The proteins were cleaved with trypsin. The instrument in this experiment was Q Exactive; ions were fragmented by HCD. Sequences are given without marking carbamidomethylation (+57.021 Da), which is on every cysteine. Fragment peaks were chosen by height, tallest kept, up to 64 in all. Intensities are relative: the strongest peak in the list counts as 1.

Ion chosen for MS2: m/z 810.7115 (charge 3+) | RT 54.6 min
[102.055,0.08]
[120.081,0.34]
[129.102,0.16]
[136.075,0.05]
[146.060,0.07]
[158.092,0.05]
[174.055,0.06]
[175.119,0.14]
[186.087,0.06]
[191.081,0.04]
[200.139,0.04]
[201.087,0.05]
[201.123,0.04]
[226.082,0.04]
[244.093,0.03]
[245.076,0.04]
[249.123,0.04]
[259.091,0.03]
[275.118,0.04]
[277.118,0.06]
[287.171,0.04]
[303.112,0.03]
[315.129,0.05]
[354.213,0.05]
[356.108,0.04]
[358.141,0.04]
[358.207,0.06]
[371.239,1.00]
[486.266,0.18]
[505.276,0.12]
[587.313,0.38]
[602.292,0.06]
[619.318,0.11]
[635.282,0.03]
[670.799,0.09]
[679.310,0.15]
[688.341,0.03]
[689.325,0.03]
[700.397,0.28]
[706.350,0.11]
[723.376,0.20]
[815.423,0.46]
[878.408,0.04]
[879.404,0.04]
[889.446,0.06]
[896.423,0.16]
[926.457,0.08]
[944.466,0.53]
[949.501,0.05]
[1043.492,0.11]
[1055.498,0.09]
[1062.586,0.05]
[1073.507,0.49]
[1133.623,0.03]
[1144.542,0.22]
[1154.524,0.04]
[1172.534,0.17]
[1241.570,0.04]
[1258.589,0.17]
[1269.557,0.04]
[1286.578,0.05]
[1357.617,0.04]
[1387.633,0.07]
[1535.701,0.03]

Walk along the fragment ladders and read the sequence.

The precursor is at m/z 810.7115, its charge is 3+, and its neutral mass is 2429.113 Da.

y-ion series, C-terminus onward, starting at 19.018 (water plus a proton):
y1 175.119: +156.101 = R
y3 371.239: +196.120 = a mass that would fit P + V
y4 486.266: +115.027 = D
y5 587.313: +101.047 = T
y6 700.397: +113.084 = L/I
y7 815.423: +115.026 = D
y8 944.466: +129.043 = E
y9 1073.507: +129.041 = E
y10 1144.542: +71.035 = A
y11 1258.589: +114.047 = N
y12 1387.633: +129.044 = E
Interval from the last y ion to the full peptide (MH+): 1042.49 = a stretch of undetermined residues

b-ion ladder, read starting at the N-terminus, from a single proton (1.007):
b2 200.139: +199.132 = a mass that would fit A + K
b3 287.171: +87.032 = S
b4 358.207: +71.036 = A
b5 505.276: +147.069 = F
b6 619.318: +114.042 = N
b7 706.350: +87.032 = S
b8 896.423: +190.073 = W(+3.99)
b9 1043.492: +147.069 = F
b10 1172.534: +129.042 = E
b11 1286.578: +114.044 = N
b12 1357.617: +71.039 = A

These singly charged ions give only part of the sequence: [199.132 Da]SAFNSW[Trp->Kynurenin]FENAEEDLTD[196.120 Da]R. Mass does not tell L from I, so L stands for either.

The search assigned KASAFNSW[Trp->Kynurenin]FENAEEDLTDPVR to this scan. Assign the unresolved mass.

KA weighs 199.132, for the gap of 199.132.
PV weighs 196.121, for the gap of 196.120.
Peptide mass: 2429.114 Da (calculated).

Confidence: good, 90%
Peak annotations: 102.06 immonium E, 120.08 immonium F, 158.09 y1-NH3, 175.12 y1, 186.09 int NA, 200.14 b2, 201.09 int AE, 226.08 int EN-H2O, 244.09 int EN, 245.08 int ED, 249.12 int FE-CO, 259.09 int EE, 277.12 int FE, 287.17 b3, 315.13 int ENA, 354.21 y3-NH3, 358.21 b4, 371.24 y3, 486.27 y4, 505.28 b5, 587.31 y5, 602.29 b6-NH3, 619.32 b6, 635.28 b11-NH3²⁺, 670.80 b12-NH3²⁺, 679.31 b12²⁺, 688.34 b7-H2O, 689.33 b7-NH3, 700.40 y6, 706.35 b7, 815.42 y7, 878.41 b8-H2O, 879.40 b8-NH3, 896.42 b8, 926.46 y8-H2O, 944.47 y8, 1043.49 b9, 1055.50 y9-H2O, 1073.51 y9, 1144.54 y10, 1154.52 b10-H2O, 1172.53 b10, 1241.57 y11-NH3, 1258.59 y11, 1269.56 b11-NH3, 1286.58 b11, 1357.62 b12, 1387.63 y12